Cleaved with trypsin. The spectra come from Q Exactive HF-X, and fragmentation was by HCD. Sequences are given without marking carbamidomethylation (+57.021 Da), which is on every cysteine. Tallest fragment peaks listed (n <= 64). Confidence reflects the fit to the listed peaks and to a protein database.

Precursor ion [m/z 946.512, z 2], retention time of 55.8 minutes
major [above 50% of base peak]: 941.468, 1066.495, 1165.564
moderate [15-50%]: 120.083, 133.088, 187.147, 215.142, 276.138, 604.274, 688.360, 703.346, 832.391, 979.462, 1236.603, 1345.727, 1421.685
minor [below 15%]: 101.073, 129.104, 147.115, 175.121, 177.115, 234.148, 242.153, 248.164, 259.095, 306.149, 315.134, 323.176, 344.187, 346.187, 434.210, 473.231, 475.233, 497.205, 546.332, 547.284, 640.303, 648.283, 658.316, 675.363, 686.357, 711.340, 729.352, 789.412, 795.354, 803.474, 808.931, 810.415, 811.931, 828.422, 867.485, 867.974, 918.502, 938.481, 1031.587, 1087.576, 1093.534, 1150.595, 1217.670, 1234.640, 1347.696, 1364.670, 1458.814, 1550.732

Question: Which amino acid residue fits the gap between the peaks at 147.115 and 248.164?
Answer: The residue matching the gap of 101.049 is threonine (T), residue mass 101.048.

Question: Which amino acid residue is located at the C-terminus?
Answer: Lysine, i.e. K.

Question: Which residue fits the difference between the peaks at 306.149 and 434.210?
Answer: The two peaks differ by 128.061; this matches glutamine (Q), residue mass 128.059.

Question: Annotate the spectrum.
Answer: y1 +K (147.115), y2 +T (248.164), y5 +GQL (546.332), y7 +KE (803.474), y8 +D (918.502), y9 +L (1031.587), y10 +W (1217.670), y12 +GA (1345.727), y13 +L (1458.814), y15(2+) +FQ (867.485), b3 +SAF (306.149), b4 +Q (434.210), y1-H2O (129.104), immonium Q (101.073), immonium F (120.083)

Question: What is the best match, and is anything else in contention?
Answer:
1. SAFQLGAWLDKEGQLTK: almost certain
Probable second peptide in the scan: TLEEGQAVSFEVEEGNR [z=2] - y1 (175.121), b2 (215.142), b3 (344.187), y3 (346.187), b4 (473.231), y4 (475.233), y5 (604.274), b6 (658.316), y6 (703.346), b7 (729.352), b8 (828.422), y7 (832.391), y8 (979.462), y9 (1066.495), y10 (1165.564), y11 (1236.603), y12 (1364.670), y13 (1421.685), y14 (1550.732)